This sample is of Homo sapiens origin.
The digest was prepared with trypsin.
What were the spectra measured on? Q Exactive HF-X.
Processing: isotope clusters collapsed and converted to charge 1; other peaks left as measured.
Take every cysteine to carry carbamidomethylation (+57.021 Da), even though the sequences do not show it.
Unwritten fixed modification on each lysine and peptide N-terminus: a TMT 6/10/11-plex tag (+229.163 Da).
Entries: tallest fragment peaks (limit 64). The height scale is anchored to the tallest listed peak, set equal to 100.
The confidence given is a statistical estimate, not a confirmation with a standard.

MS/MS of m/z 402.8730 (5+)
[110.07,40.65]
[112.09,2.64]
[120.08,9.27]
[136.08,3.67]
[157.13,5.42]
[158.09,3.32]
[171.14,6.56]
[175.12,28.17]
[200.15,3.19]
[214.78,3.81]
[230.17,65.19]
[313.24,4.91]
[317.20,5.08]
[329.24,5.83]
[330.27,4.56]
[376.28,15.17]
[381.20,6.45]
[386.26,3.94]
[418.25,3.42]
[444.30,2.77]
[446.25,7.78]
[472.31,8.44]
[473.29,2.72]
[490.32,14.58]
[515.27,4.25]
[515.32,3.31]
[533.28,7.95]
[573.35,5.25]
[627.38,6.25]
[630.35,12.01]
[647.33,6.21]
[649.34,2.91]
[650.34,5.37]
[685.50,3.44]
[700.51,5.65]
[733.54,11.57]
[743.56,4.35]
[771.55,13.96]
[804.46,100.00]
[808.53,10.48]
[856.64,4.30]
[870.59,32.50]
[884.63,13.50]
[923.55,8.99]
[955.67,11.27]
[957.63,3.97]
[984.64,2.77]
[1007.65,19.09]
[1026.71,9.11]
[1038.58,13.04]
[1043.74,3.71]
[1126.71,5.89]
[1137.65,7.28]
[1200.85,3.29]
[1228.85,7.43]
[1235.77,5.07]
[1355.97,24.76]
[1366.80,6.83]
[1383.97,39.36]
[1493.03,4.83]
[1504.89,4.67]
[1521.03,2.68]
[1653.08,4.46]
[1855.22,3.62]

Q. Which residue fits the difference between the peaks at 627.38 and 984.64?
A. That is a gap of 357.26, so it matches lysine (K) with a TMT 6/10/11-plex tag (residue mass 357.26).

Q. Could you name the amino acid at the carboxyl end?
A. Lysine [K].

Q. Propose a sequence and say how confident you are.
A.
- IKAIAAKHNK 99%

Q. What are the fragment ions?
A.
- immonium H, 110.07
- cleaved tag, 230.17
- y1, 376.28
- y2-H2O, 472.31
- y2-NH3, 473.29
- y2, 490.32
- y3, 627.38
- b2, 700.51
- a3, 743.56
- b3, 771.55
- a4, 856.64
- b4, 884.63
- b5, 955.67
- y4, 984.64
- b6, 1026.71
- y6, 1126.71
- a7, 1355.97
- b7, 1383.97
- a8, 1493.03
- b8, 1521.03

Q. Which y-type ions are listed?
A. y1, y2, y3, y4 and y6.

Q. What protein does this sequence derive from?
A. Aldo-keto reductase family 1 member B1 (AKR1B1, P15121), residues 234 to 243.

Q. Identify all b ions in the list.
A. b2, b3, b4, b5, b6, b7 and b8.

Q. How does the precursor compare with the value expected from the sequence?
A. The calculated m/z equals 402.8730; accordingly, the error equals +0.1 ppm.